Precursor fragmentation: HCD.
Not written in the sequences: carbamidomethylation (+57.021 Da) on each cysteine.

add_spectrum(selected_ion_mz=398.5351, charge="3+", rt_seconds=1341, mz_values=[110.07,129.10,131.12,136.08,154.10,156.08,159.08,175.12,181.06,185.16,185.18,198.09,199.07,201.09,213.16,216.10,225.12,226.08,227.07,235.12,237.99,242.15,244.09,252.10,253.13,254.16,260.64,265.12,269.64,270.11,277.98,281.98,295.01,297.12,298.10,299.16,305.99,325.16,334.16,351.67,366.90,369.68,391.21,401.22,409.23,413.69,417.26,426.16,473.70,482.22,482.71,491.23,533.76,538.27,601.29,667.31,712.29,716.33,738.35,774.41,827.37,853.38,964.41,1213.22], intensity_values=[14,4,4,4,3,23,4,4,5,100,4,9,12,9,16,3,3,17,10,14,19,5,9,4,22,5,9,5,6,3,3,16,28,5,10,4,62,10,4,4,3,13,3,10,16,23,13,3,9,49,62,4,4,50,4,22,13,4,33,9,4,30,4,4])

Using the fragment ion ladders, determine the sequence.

Precursor record: m/z 398.5351 | charge 3+ | neutral mass 1192.583 Da.

The y ions, taken from the C-terminus, build up from water plus a proton (19.018):
y1 156.08: +137.06 = H
y2 253.13: +97.05 = P
y3 409.23: +156.10 = R
y4 538.27: +129.04 = E
y5 667.31: +129.04 = E
y6 738.35: +71.04 = A
y7 853.38: +115.03 = D
Last y ion to whole peptide (MH+): 340.21 = a gap (residues unknown)

What the steps support is <gap 340.21>DAEERPH; they leave the rest open.

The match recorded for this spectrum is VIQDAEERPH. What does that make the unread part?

The gap of 340.21 is VIQ, calculated 340.211.
Peptide mass: 1192.584 Da (calculated).

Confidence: 99%
Explained peaks:
110.07: immonium H
156.08: y1
185.16: a2
201.09: int AE
213.16: b2
216.10: int QD-CO
235.12: y2-H2O
242.15: int IQ
244.09: int QD
253.13: y2
254.16: int RP
260.64: y4-H2O^2
269.64: y4^2
325.16: y5-H2O^2
334.16: y5^2
369.68: y6^2
409.23: y3
482.22: y8-H2O^2
482.71: y8-NH3^2
491.23: y8^2
538.27: y4
667.31: y5
738.35: y6
853.38: y7
964.41: y8-NH3